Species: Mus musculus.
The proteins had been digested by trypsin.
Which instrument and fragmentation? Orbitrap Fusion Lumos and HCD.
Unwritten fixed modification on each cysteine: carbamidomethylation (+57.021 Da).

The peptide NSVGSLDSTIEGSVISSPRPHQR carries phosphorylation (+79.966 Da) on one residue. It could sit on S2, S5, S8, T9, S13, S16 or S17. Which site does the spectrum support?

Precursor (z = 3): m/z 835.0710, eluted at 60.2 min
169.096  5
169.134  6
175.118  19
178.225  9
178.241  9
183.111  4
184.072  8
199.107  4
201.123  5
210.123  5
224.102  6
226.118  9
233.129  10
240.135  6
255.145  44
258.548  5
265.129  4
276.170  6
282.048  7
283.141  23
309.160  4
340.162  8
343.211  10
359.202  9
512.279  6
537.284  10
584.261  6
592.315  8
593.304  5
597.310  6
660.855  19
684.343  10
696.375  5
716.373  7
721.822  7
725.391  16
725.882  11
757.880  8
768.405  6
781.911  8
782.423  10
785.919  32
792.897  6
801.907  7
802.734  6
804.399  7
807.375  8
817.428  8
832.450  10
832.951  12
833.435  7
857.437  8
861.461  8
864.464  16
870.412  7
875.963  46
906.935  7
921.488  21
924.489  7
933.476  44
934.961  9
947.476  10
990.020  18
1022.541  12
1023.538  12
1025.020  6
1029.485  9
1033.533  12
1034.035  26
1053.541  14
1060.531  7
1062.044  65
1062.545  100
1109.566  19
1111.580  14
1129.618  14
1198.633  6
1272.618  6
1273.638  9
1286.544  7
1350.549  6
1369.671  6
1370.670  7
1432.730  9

y_19^2 at 1033.533, y_20^2 at 1062.044 and y_21^2 at 1111.580 can be matched with the modification on S2, but not with it on S5. S2 fits y_16^2 at 875.963, y_17^2 at 933.476 and y_20^2 at 1062.044; the alternative, S8, fails to. For y_16^2 at 875.963, y_17^2 at 933.476 and y_20^2 at 1062.044, S2 gives a match and placement on T9 gives none. Site = S2; peptide = NS(+79.97)VGSLDSTIEGSVISSPRPHQR.

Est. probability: 0.99
Interpreted peaks: 175.12 -> y_1, 184.07 -> b_2-H3PO4, 282.05 -> b_2, 283.14 -> b_3-H3PO4, 340.16 -> b_4-H3PO4, 537.28 -> y_4, 660.86 -> y_12^2, 716.37 -> y_13-H2O^2, 725.39 -> y_13^2, 781.91 -> y_14^2, 832.45 -> y_15^2, 832.95 -> y_15^2 M+1, 875.96 -> y_16^2, 933.48 -> y_17^2, 934.96 -> b_19-H3PO4^2, 947.48 -> y_8-NH3, 990.02 -> y_18^2, 1025.02 -> y_19-NH3^2, 1033.53 -> y_19^2, 1034.04 -> y_19^2 M+1, 1053.54 -> y_20-NH3^2, 1062.04 -> y_20^2, 1062.55 -> y_20^2 M+1, 1111.58 -> y_21^2, 1432.73 -> y_13-NH3